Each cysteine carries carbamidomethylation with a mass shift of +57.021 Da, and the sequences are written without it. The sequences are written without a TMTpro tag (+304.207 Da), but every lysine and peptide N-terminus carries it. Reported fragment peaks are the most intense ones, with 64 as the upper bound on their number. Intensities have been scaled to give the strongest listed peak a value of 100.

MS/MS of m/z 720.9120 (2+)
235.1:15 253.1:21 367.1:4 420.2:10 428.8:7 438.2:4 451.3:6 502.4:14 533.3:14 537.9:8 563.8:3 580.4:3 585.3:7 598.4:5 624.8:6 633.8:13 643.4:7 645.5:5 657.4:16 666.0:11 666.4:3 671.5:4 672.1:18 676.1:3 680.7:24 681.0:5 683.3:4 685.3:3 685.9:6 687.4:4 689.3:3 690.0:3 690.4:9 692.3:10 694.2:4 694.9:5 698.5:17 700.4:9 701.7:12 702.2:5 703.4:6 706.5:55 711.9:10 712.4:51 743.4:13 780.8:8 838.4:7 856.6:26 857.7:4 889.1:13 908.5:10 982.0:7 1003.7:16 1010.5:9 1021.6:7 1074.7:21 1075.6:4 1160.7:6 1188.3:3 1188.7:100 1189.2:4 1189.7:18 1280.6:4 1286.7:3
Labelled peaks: y2 +PH at 253.1, y3 +N at 367.1, y4 +A at 438.2, y5 +F at 585.3, y6 +L at 698.5, y8 +PL at 908.5, y9 +I at 1021.6, b1 +D at 420.2, b2 +I at 533.3, b4 +PL at 743.4, b5 +L at 856.6, b6 +F at 1003.7, b7 +A at 1074.7, b8 +N at 1188.7, y2-H2O at 235.1, a8 at 1160.7, precursor-H2O++ at 711.9, b5 isotope at 857.7, b7 isotope at 1075.6
Hits:
  DIPLLFANPH, probability 99%
Elemental formula: C62[13C]7H106N14[15N]2O17
Calculated monoisotopic mass: 1439.8097 Da
Intensity explained: 42%
Bond coverage: 7 of 9
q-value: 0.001
Precursor neutral mass: 1439.809 Da
Cleavage: one end was not made by the enzyme

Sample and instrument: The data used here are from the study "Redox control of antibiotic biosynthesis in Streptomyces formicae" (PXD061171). Taxonomy: Streptomyces formicae. Sample conditions: material: whole-cell biomass; medium: SFM agar; time: 5 days growth. Digestion: trypsin. Recorded with CID fragmentation (instrument: Orbitrap Eclipse). Fragments were measured at unit resolution, so match them within 0.5 m/z.